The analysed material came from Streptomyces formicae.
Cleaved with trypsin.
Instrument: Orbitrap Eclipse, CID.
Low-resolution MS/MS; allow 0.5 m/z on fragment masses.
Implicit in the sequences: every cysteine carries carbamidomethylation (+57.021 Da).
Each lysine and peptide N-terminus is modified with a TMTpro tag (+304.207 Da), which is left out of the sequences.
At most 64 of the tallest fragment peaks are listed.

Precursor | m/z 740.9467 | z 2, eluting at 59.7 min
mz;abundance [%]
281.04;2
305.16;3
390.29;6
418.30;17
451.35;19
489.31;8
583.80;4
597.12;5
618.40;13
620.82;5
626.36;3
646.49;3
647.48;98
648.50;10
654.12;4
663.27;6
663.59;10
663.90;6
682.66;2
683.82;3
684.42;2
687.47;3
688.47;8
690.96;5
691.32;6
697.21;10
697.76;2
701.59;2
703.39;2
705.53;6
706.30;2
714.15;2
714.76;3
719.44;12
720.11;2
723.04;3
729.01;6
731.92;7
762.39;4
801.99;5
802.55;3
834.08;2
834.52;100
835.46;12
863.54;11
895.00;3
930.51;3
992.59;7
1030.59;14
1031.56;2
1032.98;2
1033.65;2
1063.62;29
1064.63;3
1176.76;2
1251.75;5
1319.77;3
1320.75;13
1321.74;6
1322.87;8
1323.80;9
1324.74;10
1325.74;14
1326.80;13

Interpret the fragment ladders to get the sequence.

A neutral mass of 1479.879 Da follows from the precursor at m/z 740.9467 with charge 2+.

Beginning at water plus a proton (19.018), read the y ions from the C-terminus:
y1 451.35: +432.33 = K(+304.21)
y3 647.48: +196.13 = a gap (could be P + V, in either order)
y4 762.39: +114.91 = D
y5 863.54: +101.15 = T
y6 992.59: +129.05 = E
y7 1063.62: +71.03 = A
Gap from the last y ion to MH+: 417.27 = L/I with the terminal +304.21

b ions, from the N-terminus, starting at a proton (1.007):
b1 418.30: +417.29 = L/I with the terminal +304.21
b2 489.31: +71.01 = A
b3 618.40: +129.09 = E
b4 719.44: +101.04 = T
b5 834.52: +115.08 = D
b7 1030.59: +196.07 = a gap (could be P + V, in either order)
Delta (MH+ - H2O - last b): 432.29 = K(+304.21)

That gives LAETD{196.07}K; these steps do not settle the rest. L is written for L/I.

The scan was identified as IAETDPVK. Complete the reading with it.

196.07 = PV (calculated 196.121)
Whole peptide: calculated 1479.879 Da, measured 1479.879.

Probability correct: 99%
Fragment assignments:
834.52  b5
647.48  y3
1063.62  y7
451.35  y1
418.30  b1
1030.59  b7
618.40  b3
719.44  b4
835.46  b5 isotope
863.54  y5
648.50  y3 isotope
489.31  b2
731.92  p-H2O 2+
992.59  y6
390.29  a1
762.39  y4
1064.63  y7 isotope
1031.56  b7 isotope